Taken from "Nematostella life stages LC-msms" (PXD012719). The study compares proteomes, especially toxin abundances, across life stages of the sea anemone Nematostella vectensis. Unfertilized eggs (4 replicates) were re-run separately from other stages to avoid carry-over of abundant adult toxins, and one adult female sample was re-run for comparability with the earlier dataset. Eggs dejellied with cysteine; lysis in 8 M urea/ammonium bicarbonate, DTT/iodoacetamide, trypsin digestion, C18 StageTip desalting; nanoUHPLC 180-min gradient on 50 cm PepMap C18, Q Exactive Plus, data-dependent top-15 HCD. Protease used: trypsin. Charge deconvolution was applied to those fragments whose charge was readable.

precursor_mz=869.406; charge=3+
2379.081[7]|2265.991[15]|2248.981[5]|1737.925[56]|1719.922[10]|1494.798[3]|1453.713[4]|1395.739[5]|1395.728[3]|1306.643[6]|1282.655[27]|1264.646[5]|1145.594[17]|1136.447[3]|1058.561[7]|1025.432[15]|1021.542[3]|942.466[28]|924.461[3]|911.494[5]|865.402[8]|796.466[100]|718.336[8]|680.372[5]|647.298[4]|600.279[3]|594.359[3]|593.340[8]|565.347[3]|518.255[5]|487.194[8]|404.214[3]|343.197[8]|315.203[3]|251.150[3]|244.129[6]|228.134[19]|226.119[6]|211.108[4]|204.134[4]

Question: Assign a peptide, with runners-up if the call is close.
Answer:
- VQIPRPSQDNGNFQC[+57.0215]FAENAEGK, probability 99%

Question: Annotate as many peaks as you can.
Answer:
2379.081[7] y21|2265.991[15] y20|2248.981[5] y20-NH3|1737.925[56] ?|1719.922[10] ?|1494.798[3] ?|1453.713[4] b13|1395.739[5] ?|1395.728[3] ?|1306.643[6] b12|1282.655[27] ?|1264.646[5] ?|1145.594[17] ?|1136.447[3] ?|1058.561[7] ?|1025.432[15] y9|1021.542[3] b9|942.466[28] ?|924.461[3] ?|911.494[5] ?|865.402[8] y8|796.466[100] ?|718.336[8] y7|680.372[5] ?|647.298[4] y6|600.279[3] ?|594.359[3] ?|593.340[8] ?|565.347[3] ?|518.255[5] y5|487.194[8] ?|404.214[3] y4|343.197[8] ?|315.203[3] ?|251.150[3] ?|244.129[6] ?|228.134[19] b2|226.119[6] ?|211.108[4] b2-NH3|204.134[4] y2

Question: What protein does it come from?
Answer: Neuroglian (NEMVEDRAFT_v1g240518, A7RT95), residues 147 to 169.

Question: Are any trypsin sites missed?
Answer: None were missed.

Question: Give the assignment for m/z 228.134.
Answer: The peak at m/z 228.134 is assigned to b2, which represents the first 2 residues (VQ), charge 1+.

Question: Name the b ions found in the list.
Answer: b2, b9, b12 and b13.